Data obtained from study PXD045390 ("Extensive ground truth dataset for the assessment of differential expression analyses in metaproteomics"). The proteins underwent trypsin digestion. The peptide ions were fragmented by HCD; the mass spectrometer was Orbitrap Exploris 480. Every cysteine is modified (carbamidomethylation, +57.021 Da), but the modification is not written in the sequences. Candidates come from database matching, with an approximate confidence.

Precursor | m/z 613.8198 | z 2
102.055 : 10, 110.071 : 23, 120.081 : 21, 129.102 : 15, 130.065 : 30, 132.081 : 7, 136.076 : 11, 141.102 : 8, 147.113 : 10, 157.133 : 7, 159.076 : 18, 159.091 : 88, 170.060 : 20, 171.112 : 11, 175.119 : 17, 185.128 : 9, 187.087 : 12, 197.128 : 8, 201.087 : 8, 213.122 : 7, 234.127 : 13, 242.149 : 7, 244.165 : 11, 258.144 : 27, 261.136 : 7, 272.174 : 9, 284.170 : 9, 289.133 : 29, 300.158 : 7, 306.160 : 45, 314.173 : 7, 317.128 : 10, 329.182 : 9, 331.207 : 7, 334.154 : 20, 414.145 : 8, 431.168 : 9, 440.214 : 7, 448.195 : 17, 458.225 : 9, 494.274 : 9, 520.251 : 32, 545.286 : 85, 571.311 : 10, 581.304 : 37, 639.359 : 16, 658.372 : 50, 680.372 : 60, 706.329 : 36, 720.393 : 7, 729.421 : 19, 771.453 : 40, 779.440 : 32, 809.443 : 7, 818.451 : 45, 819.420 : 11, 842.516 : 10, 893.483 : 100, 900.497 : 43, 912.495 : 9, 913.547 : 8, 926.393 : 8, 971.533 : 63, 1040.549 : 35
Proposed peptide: WFNVVSYGVR
Probability: 99%
Chemical formula: C59H83N15O14
Theoretical neutral mass: 1225.6244 Da
Share of listed intensity explained: 37%
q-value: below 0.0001
Explained peaks: 120.08 = Imm-F, 136.08 = Imm-Y, 159.09 = Imm-W, 175.12 = y1, 306.16 = a2, 331.21 = y3, 334.15 = b2, 431.17 = b3-NH3, 448.20 = b3, 494.27 = y4, 581.30 = y5, 680.37 = y6, 779.44 = y7, 893.48 = y8, 1040.55 = y9